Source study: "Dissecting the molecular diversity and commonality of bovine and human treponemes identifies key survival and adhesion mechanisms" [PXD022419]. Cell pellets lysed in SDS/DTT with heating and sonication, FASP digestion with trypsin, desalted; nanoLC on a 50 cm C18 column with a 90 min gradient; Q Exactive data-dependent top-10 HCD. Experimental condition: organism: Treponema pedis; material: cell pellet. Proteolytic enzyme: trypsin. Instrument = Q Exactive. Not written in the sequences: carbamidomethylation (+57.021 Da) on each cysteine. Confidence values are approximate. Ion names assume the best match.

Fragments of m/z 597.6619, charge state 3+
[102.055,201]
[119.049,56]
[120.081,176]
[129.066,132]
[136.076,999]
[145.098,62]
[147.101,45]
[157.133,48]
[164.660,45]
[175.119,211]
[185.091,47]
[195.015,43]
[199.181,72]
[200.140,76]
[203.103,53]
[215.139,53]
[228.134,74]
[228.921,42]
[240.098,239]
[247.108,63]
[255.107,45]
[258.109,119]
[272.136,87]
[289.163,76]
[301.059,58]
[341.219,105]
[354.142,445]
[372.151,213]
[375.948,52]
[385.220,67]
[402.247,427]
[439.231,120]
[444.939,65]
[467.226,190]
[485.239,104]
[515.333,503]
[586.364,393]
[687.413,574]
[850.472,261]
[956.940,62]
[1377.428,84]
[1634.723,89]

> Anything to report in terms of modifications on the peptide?
None to report.

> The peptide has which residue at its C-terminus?
Arginine (R).

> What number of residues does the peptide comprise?
15 amino acid residues.

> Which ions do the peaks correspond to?
175.119 y1 +R | 289.163 y2 +N | 402.247 y3 +L | 515.333 y4 +L | 586.364 y5 +A | 687.413 y6 +T | 850.472 y7 +Y | 258.109 b2 +EQ | 372.151 b3 +N | 485.239 b4 +L | 272.136 y2-NH3 | 385.220 y3-NH3 | 240.098 b2-H2O | 354.142 b3-H2O | 467.226 b4-H2O | 102.055 a1 | 200.140 int. NL-CO | 215.139 int. LT | 228.134 int. NL | 341.219 int. NLI | 136.076 immonium Y

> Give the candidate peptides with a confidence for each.
EQNLILTEYTALLNR (confidence 99%)

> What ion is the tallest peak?
What appears at m/z 136.076 is immonium Y, namely the immonium ion of tyrosine.

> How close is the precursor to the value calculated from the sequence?
We calculate m/z 597.6597, so the error is +3.6 ppm.